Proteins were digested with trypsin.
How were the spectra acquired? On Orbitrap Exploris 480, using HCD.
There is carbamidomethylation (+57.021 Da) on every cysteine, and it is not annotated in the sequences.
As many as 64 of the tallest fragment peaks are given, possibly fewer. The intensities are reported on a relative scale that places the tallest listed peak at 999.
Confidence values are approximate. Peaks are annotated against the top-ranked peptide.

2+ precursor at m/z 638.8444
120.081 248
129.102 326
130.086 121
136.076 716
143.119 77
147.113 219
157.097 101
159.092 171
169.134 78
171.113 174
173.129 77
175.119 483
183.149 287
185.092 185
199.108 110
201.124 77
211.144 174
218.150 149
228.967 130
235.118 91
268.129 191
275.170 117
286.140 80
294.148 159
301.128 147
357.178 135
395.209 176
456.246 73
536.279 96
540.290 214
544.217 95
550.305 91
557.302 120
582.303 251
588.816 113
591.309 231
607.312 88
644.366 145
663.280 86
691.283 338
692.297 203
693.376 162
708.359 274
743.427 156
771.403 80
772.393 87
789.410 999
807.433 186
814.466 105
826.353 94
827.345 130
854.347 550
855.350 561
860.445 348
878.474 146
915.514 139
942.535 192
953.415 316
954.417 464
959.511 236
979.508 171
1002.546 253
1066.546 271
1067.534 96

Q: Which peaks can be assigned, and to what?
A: y1+ +K 147.113, y2+ +M(ox) 294.148, y4+ +LE 536.279, y5+ +A 607.312, y6+ +T 708.359, y7+ +V 807.433, y8+ +A 878.474, y9+ +T 979.508, y10+ +S 1066.546, y11++ +P 582.303, b2+ +LP 211.144, y1-H2O+ 129.102, y1-NH3+ 130.086, y6-CH4SO+ 644.366, y7-CH4SO+ 743.427, y7-H2O+ 789.410, y7-H2O++ 395.209, y8-CH4SO+ 814.466, y8-H2O+ 860.445, y9-CH4SO+ 915.514, y10-CH4SO+ 1002.546, y11-CH4SO++ 550.305, a2+ 183.149, int. PST-H2O 268.129, int. PST 286.140, int. PSTA 357.178, int. PSTAV 456.246

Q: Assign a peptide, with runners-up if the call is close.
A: LPSTAVTALEM(ox)K, 99%

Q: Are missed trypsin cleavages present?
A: No.

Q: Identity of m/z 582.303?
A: The ion y11++ accounts for m/z 582.303: the last 11 residues (PSTAVTALEMK), charge 2+.